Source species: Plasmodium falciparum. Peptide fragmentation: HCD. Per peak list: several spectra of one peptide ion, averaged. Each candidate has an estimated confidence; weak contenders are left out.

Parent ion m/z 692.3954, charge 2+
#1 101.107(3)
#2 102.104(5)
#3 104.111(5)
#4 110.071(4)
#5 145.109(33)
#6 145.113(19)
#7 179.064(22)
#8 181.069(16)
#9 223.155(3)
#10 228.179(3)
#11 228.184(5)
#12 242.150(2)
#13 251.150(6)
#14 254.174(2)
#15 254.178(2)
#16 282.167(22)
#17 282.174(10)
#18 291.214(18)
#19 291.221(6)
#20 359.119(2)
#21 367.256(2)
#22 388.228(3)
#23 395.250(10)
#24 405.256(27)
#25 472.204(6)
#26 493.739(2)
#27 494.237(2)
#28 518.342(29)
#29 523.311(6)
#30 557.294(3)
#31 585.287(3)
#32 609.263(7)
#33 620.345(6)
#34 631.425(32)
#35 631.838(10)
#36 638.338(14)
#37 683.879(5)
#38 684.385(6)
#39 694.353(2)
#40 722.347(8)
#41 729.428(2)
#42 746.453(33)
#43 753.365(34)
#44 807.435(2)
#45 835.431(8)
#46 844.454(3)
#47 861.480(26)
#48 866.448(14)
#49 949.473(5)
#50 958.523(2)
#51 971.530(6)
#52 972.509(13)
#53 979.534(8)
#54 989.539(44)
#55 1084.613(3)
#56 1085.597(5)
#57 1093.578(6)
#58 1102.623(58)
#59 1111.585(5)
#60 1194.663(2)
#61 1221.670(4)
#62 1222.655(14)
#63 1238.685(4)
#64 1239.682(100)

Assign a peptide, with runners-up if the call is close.
#1 [+144.1021]-HIQDDILNK[+144.1021], 0.99

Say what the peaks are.
y8 at 1102.623; y7 at 989.539; b5 at 753.365; intact tag at 145.109; y5 at 746.453; y4 at 631.425; y3 at 518.342; y2 at 405.256; y6 at 861.480; b1 at 282.167; y1 at 291.214; b6 at 866.448; b4 at 638.338; y7-17 at 972.509; b2 at 395.250; b7 at 979.534; internal IQDD at 472.204; b3 at 523.311; b8 at 1093.578; y7-18 at 971.530; p-17^2 iso1 at 684.385; p-17^2 at 683.879; y8-17 at 1085.597; immonium H at 110.071; y2-17 at 388.228; y6-17 at 844.454; y8-18 at 1084.613; internal QDD at 359.119; a1 at 254.174; internal IQ at 242.150; a2 at 367.256; y5-17 at 729.428

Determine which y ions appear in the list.
y1, y2, y3, y4, y5, y6, y7 and y8.

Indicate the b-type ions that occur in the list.
b1, b2, b3, b4, b5, b6, b7 and b8.